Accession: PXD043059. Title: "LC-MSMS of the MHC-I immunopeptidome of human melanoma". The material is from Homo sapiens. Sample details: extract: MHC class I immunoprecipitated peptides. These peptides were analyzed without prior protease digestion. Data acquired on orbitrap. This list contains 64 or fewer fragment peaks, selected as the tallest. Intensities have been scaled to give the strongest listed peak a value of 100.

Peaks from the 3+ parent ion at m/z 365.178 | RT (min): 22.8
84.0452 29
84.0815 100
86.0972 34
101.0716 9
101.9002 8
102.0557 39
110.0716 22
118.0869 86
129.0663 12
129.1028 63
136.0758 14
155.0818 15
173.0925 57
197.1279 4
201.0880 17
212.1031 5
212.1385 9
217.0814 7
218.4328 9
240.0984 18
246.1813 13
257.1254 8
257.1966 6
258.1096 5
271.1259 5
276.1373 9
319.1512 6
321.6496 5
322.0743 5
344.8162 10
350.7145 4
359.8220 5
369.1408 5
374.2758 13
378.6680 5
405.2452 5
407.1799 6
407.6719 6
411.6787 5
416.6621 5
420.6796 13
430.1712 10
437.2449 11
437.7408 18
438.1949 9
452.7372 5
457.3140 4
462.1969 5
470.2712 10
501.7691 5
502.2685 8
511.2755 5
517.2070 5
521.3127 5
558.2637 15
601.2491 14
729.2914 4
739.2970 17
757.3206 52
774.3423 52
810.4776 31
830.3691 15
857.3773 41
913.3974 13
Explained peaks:
118.0869 y1+ +V
558.2637 b4+
774.3423 b6+ +TD
438.1949 b7++ +T
271.1259 b4-NH3++
321.6496 b5-NH3++
757.3206 b6-NH3+
378.6680 b6-H2O++
857.3773 b7-H2O+
430.1712 internal EYH
517.2070 internal YHTD
84.0452 Imm-E-H2O
84.0815 Imm-K-NH3
102.0557 Imm-E
110.0716 Imm-H
136.0758 Imm-Y
Best candidate: KEYHTDTTV
Assignment confidence: very strong, 98%
Elemental formula: C47H72N12O18
Calculated monoisotopic mass: 1092.5088 Da
Bond coverage: 4 of 8
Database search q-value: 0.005
Protein match: DNA topoisomerase 2-beta (TOP2B, Q02880)
Protein positions: 979-987
Neutral mass: 1092.512 Da